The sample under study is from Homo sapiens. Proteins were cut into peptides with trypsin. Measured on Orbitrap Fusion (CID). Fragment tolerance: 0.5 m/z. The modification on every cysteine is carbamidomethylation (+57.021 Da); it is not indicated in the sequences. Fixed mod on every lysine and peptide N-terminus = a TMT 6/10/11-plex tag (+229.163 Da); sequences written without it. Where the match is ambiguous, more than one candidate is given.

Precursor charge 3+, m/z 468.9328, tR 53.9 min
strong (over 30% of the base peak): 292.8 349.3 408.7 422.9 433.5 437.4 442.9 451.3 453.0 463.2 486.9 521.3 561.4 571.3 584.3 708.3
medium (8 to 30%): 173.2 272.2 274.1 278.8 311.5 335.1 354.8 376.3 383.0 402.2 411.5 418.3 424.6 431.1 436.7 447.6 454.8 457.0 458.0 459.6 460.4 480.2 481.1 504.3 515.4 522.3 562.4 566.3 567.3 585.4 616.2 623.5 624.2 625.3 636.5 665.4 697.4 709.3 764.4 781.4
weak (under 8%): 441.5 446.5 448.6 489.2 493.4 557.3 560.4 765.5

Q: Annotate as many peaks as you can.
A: 349.3 [b4^2], 422.9 [b5^2], 561.4 [y4], 451.3 [b6^2], 708.3 [y5], 292.8 [b3^2], 433.5 [y2], 463.2 [p-18^3], 584.3 [b3], 486.9 [b7^2], 376.3 [y1], 504.3 [y3], 709.3 [y5 isotope], 562.4 [y4 isotope], 411.5 [y6^2], 697.4 [b4], 354.8 [y5^2], 566.3 [b3-18], 515.4 [b8^2], 585.4 [b3 isotope]

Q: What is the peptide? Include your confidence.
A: GCHLFGAGK
Reliability: very high

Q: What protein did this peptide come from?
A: Citron Rho-interacting kinase (CIT, O14578), residues 1687 to 1695.

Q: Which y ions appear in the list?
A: y1, y2, y3, y4, y5 and y6.

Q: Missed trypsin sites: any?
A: There are none.

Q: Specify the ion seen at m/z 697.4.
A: The peak at m/z 697.4 comes from b4, that is, the first 4 residues (GCHL), charge 1+.